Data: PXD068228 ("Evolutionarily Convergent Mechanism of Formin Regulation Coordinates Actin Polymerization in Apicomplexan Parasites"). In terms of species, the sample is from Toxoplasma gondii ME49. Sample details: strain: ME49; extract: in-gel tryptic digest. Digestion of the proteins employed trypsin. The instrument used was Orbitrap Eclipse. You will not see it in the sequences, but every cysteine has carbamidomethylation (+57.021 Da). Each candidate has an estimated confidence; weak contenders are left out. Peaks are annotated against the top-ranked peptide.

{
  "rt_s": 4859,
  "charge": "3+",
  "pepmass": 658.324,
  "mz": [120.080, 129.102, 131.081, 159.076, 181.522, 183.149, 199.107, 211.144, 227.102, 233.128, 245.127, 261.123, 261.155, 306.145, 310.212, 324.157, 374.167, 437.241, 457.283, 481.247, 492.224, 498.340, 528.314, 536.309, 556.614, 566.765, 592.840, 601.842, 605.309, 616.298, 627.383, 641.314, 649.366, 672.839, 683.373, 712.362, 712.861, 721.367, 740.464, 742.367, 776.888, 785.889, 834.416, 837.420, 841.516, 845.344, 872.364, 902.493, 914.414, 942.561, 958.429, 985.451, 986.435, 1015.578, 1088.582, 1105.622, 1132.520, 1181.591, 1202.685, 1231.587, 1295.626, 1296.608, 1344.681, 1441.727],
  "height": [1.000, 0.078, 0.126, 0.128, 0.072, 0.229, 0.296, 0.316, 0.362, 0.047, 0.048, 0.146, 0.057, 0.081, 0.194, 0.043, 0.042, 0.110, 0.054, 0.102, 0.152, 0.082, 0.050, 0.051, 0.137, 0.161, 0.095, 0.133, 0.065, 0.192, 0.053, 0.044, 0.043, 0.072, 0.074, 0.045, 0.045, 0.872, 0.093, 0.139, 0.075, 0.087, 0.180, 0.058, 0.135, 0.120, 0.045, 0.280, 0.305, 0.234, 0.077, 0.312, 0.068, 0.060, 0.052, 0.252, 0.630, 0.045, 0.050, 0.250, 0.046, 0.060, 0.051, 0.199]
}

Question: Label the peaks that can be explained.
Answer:
261.16: y_2
131.08: y_2^2+
492.22: y_4
605.31: y_5
914.41: y_8
985.45: y_9
1132.52: y_10
566.77: y_10^2+
616.30: y_11^2+
1344.68: y_12
672.84: y_12^2+
1441.73: y_13
721.37: y_13^2+
785.89: y_14^2+
834.42: y_15^2+
556.61: y_15^3+
159.08: b_2
306.15: b_3
1231.59: b_12
129.10: y_1-H2O
712.36: y_13-H2O^2+
776.89: y_14-H2O^2+
199.11: internal-PE-CO
227.10: internal-PE
245.13: internal-FP
310.21: internal-PLV
324.16: internal-PEP
437.24: internal-PEPL
457.28: internal-PLVF
528.31: internal-PLVFA
536.31: internal-PEPLV
683.37: internal-PEPLVF
120.08: imm(F)
712.86: y_13-H2O^2+ iso1

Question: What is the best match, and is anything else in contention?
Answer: SAFPEPLVFAGDHICANK 99%
Likely also present: LPYTTLEPIIR, charge 2, m/z 658.38; its peaks: b_2 211.14, y_4 498.34, y_5 627.38, y_6 740.46, y_7 841.52, y_8 942.56, y_9 1105.62, y_10 1202.69